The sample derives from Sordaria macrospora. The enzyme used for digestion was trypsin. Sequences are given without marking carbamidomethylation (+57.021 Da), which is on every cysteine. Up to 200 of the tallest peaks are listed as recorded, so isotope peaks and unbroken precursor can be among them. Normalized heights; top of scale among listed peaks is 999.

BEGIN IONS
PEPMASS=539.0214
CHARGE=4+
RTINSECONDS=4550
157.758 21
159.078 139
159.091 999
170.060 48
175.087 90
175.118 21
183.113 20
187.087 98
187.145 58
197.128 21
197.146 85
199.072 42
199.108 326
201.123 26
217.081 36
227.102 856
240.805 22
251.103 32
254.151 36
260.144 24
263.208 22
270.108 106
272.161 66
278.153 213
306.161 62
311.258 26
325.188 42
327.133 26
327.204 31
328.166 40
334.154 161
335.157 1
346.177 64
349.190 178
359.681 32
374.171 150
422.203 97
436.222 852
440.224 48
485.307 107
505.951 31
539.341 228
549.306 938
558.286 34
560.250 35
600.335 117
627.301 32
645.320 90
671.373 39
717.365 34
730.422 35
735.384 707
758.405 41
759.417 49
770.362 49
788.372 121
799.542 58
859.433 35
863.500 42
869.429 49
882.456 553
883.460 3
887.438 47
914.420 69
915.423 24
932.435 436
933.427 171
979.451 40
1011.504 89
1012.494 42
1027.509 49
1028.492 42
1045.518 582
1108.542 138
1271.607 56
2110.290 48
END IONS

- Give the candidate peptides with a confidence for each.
  1. ASESADKVSGIPEFWLSAMK, probability 0.99

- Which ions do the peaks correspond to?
  159.078 b2
159.091 immonium W
183.113 internal LS-H2O
199.072 internal SE-H2O
199.108 internal PE-CO
201.123 internal LS
217.081 internal SE
227.102 internal PE
254.151 internal LSA-H2O
260.144 y2-H2O
270.108 b3-H2O
272.161 internal LSA
278.153 y2
306.161 internal FW-CO
334.154 internal FW
335.157 internal FW iso1
349.190 y3
359.681 y6-NH3²⁺
374.171 internal PEF
436.222 y4
549.306 y5
560.250 internal PEFW
627.301 b13-H2O²⁺
717.365 y6-H2O
735.384 y6
770.362 b8-H2O
788.372 b8
859.433 b16²⁺
882.456 y7
883.460 y7 iso1
914.420 b10-H2O
915.423 b10-H2O iso1
932.435 b10
1011.504 y8
1027.509 b11-H2O
1028.492 b11-NH3
1045.518 b11
1108.542 y9
1271.607 b13

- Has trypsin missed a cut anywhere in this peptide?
  Missed cleavage count: 1; located after K7.

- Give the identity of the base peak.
  You are looking at immonium W at m/z 159.091, which corresponds to the immonium ion of tryptophan.

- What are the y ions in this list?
  y2, y3, y4, y5, y6, y7, y8 and y9.

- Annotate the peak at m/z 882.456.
  You are looking at y7 at m/z 882.456, which corresponds to the last 7 residues (FWLSAMK), charge 1+.